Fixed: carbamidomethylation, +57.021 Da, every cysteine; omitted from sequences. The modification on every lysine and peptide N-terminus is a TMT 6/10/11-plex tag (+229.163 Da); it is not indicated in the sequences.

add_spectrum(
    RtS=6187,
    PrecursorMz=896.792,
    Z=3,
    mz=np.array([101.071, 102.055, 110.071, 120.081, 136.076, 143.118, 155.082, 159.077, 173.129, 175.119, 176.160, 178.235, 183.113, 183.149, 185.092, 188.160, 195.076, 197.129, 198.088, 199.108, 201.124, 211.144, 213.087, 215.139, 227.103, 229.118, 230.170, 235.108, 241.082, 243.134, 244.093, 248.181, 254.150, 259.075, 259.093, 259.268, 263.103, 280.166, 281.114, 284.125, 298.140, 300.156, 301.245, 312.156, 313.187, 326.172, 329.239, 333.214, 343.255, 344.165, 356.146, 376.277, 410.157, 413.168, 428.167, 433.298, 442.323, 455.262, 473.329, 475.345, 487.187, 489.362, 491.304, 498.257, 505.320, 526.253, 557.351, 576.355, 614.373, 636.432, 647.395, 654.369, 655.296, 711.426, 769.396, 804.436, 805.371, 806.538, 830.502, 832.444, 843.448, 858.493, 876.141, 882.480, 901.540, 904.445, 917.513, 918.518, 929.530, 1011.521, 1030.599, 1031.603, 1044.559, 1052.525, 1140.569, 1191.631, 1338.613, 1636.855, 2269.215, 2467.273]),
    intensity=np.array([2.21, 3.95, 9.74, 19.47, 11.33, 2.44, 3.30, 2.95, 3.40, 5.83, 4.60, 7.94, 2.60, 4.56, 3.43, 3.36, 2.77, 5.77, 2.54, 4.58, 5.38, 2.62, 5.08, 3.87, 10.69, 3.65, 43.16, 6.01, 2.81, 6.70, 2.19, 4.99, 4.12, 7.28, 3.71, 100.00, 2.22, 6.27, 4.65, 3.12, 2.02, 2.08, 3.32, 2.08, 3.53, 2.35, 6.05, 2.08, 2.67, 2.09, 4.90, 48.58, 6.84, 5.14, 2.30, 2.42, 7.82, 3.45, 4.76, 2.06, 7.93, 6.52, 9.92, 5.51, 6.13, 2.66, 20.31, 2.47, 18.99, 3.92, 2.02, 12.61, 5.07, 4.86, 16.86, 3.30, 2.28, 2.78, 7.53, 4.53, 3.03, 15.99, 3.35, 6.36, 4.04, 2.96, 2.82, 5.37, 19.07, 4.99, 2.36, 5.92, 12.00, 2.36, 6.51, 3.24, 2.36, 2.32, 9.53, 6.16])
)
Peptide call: VIDGPFANFTGSIEEIDYDK
P(correct): 90%
Elemental formula: C117[13C]8H188N24[15N]2O39 | Theoretical neutral mass: 2687.3736 Da | Matched intensity: 41% | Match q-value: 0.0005 | Protein: Transcription termination/antitermination protein NusG (nusG, Q06795) | Taxon: Bacillus subtilis | Measured neutral mass: 2687.354 Da
Fragment matches:
m/z 376.277: y(1)
m/z 230.170: tag ion
m/z 557.351: b(3)
m/z 120.081: Imm-F
m/z 929.530: b(7)
m/z 614.373: b(4)
m/z 769.396: y(4)
m/z 858.493: b(6)
m/z 654.369: y(3)
m/z 136.076: Imm-Y
m/z 491.304: y(2)
m/z 442.323: b(2)
m/z 830.502: a(6)
m/z 1140.569: y(7)
m/z 882.480: y(5)
m/z 329.239: b(1)
m/z 1011.521: y(6)
m/z 711.426: b(5)
m/z 901.540: a(7)
m/z 102.055: Imm-E
m/z 301.245: a(1)

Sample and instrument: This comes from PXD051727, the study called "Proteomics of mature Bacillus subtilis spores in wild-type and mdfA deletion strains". The origin of the sample is Bacillus subtilis PY79. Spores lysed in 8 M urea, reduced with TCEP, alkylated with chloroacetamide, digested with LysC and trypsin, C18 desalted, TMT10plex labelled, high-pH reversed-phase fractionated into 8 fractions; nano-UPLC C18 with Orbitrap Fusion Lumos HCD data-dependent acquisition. Recorded for this sample: strain: PY79; material: mature spores; extract: high pH reversed-phase peptide fraction; fraction: 3. Proteins were cut into peptides with trypsin.